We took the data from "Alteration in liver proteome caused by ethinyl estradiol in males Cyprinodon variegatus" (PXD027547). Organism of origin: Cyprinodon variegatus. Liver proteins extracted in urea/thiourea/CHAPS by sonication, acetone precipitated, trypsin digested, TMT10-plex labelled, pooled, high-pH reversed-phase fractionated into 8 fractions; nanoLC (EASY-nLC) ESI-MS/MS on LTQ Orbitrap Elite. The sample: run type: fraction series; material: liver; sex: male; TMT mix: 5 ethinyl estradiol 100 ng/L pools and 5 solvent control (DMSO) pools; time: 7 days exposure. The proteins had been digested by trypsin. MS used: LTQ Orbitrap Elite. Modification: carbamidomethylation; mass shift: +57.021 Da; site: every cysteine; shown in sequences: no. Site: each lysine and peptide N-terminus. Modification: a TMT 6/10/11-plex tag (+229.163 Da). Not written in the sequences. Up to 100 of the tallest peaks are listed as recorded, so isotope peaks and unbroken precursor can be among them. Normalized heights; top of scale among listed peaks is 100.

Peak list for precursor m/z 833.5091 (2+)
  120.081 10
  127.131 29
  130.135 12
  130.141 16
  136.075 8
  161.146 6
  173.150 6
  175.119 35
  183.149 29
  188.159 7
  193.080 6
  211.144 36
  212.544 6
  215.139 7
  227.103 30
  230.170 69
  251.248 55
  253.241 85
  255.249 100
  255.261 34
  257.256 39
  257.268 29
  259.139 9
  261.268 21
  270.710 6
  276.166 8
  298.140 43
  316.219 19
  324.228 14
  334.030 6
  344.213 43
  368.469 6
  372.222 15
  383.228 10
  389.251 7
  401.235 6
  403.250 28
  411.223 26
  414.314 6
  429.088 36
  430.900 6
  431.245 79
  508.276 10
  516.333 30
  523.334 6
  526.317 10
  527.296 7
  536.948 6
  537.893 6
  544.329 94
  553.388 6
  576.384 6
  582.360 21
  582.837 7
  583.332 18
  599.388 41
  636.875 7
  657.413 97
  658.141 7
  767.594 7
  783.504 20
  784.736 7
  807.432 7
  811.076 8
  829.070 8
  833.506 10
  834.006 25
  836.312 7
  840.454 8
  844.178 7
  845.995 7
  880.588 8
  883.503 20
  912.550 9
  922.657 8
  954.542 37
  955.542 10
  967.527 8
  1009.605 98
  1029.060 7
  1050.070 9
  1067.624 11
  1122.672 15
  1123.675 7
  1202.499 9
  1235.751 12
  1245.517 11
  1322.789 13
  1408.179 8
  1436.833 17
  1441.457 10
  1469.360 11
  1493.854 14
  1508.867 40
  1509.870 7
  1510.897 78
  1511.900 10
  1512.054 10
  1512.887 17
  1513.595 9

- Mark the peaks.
  127.13 -> reporter ion; 130.14 -> reporter ion; 130.14 -> reporter ion; 175.12 -> y(1); 230.17 -> cleaved tag; 259.14 -> y(2)-NH3; 276.17 -> y(2); 298.14 -> int PEA; 316.22 -> a(1); 324.23 -> int LLP; 344.21 -> b(1); 372.22 -> y(3)-NH3; 389.25 -> y(3); 403.25 -> a(2); 411.22 -> int LPEA; 431.25 -> b(2); 508.28 -> int PEAIP; 516.33 -> a(3); 526.32 -> b(3)-H2O; 527.30 -> b(3)-NH3; 544.33 -> b(3); 582.36 -> y(5)-NH3; 599.39 -> y(5); 657.41 -> b(4); 783.50 -> y(7); 833.51 -> p^2; 883.50 -> b(6); 912.55 -> y(8); 954.54 -> b(7); 955.54 -> b(7)+i; 1009.61 -> y(9); 1067.62 -> b(8); 1122.67 -> y(10); 1123.68 -> y(10)+i; 1235.75 -> y(11); 1322.79 -> y(12)

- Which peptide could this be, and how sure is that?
  NSLLPEAIPILTR - near certain, 99%